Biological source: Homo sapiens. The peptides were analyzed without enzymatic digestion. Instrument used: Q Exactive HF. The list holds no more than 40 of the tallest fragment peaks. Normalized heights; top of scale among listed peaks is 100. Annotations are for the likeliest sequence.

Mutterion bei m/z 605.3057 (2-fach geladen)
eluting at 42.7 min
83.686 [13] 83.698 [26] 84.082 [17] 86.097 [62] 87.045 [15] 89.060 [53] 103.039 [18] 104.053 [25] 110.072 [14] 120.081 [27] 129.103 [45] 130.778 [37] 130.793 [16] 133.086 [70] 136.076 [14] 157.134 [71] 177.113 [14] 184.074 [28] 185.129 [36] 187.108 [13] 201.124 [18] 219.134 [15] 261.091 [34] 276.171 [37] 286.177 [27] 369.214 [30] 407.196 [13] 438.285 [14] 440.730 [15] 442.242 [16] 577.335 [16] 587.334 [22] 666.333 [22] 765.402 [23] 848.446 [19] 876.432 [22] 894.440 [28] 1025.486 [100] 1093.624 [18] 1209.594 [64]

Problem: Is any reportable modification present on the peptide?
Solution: None.

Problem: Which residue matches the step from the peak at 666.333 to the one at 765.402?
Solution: The step is 99.069; valine (V) has residue mass 99.068 and matches it.

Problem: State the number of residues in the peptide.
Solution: Residue count: 10.

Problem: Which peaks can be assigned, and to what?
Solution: 407.196 is y(3) +KEM | 666.333 is y(5) +KM | 765.402 is y(6) +V | 894.440 is y(7) +E | 1025.486 is y(8) +M | 185.129 is b(2) +AL | 261.091 is y(2)-H2O | 876.432 is y(7)-H2O | 157.134 is a(2) | 84.082 is immonium K-NH3 | 86.097 is immonium L/I | 104.053 is immonium M

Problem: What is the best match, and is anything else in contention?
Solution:
1) ALMEVKMKEM - confident

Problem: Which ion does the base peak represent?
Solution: The ion y(8) accounts for m/z 1025.486: the last 8 residues (MEVKMKEM), charge 1+.